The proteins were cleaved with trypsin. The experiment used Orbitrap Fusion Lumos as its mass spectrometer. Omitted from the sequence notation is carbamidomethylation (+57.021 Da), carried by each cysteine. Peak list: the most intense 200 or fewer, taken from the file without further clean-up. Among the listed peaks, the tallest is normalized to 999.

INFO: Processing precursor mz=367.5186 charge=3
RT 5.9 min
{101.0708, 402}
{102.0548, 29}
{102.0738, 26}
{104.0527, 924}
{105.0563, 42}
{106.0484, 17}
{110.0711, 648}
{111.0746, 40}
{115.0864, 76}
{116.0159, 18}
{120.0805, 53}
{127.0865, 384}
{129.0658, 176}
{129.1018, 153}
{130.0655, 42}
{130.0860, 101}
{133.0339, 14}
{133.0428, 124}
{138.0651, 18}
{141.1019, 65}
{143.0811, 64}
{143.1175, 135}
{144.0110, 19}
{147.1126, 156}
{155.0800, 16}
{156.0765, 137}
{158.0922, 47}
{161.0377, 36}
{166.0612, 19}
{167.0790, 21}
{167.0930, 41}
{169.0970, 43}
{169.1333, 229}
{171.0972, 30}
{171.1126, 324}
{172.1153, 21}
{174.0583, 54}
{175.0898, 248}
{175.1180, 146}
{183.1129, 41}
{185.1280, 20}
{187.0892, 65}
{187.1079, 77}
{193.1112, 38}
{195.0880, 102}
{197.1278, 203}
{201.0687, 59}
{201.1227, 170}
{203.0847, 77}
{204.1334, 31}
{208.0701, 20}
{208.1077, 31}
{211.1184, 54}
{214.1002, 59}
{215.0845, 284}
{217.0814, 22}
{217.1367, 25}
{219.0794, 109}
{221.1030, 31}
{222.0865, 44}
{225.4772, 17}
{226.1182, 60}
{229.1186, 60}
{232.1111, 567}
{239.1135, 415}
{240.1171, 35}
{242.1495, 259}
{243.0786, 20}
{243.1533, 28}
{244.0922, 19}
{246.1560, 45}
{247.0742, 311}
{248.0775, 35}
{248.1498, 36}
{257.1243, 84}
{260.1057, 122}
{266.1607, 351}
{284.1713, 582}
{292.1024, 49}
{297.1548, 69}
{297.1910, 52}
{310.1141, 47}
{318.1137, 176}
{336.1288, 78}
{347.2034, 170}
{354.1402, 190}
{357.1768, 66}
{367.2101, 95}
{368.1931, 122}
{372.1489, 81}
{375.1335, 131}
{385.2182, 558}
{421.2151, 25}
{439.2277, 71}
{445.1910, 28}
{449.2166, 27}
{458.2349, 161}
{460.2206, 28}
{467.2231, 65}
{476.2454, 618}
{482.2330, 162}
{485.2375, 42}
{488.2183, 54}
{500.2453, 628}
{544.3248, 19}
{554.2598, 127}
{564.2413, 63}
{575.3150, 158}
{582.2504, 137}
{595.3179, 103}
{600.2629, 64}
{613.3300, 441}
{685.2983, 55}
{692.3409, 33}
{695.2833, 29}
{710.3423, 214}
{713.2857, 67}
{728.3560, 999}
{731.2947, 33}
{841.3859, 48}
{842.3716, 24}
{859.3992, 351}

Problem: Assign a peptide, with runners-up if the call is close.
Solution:
#1 LGAMDIDTHK, secure

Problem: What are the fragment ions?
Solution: 728.36 y6, 104.05 imm. M, 110.07 imm. H, 500.25 y4, 284.17 y2, 385.22 y3, 613.33 y5, 239.11 internal TH, 101.07 internal GA-CO, 859.40 y7, 266.16 y2-H2O, 171.11 b2, 247.07 internal MD, 242.15 b3, 175.09 internal AM-CO, 710.34 y6-H2O, 354.14 internal DTH, 318.11 internal AMD, 129.07 internal GA, 201.12 internal DI-CO, 482.23 y4-H2O, 147.11 y1, 129.10 y1-H2O, 143.12 a2, 375.13 internal GAMD, 260.11 internal GAM, 219.08 internal MD-CO, 595.32 y5-H2O, 130.09 y1-NH3, 367.21 y3-H2O, 336.13 internal DTH-H2O, 203.08 internal AM, 467.22 internal IDTH, 229.12 internal DI, 211.12 internal TH-CO, 488.22 b5, 841.39 y7-H2O, 105.06 imm. M isotope, 111.07 imm. H isotope, 193.11 y3++, 248.08 internal MD isotope, 240.12 internal TH isotope, 221.10 internal TH-H2O, 445.19 internal DIDT, 243.15 b3 isotope, 460.22 a5, 102.07 internal GA-CO isotope, 842.37 y7-NH3, 217.08 internal DT, 172.12 b2 isotope

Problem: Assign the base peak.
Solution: At m/z 728.3560 the ion is y6, which denotes the last 6 residues (DIDTHK), charge 1+.